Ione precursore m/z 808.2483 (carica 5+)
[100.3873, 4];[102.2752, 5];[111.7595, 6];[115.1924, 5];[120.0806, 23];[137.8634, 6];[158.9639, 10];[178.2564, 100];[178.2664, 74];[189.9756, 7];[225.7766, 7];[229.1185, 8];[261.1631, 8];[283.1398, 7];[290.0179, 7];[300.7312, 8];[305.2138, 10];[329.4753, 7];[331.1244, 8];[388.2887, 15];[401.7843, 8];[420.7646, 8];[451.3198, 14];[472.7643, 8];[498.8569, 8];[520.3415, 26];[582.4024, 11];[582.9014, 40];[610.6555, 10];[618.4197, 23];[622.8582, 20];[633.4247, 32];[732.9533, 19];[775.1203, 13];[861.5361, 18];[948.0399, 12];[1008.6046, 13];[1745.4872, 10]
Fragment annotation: imm F 120.08 | tag ion 305.21 | int(TGDG) 331.12 | y1 451.32 | y3^2 498.86 | b2 520.34 | y5^2 582.90 | y6^2 618.42 | b3 633.42 | y8^2 732.95 | b5 861.54 | b6 1008.60
Suggested sequence: SK(tmtpro)IVEFLQSFDEITAMTGDGVNDAPALK(tmtpro)K(tmtpro) - good
Formula: C162[13C]21H297N37[15N]6O55S | Calculated mass: 4036.2013 Da | Precursor mass error: +1.0 ppm | Matched intensity: 38% | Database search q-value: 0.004

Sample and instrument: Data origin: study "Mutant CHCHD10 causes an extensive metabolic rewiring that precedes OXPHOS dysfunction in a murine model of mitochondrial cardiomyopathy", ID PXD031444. The sample under study is from Mus musculus. Conditions of this sample: material: heart. The digest was prepared with trypsin. Spectra were recorded on Orbitrap Fusion Lumos using HCD fragmentation.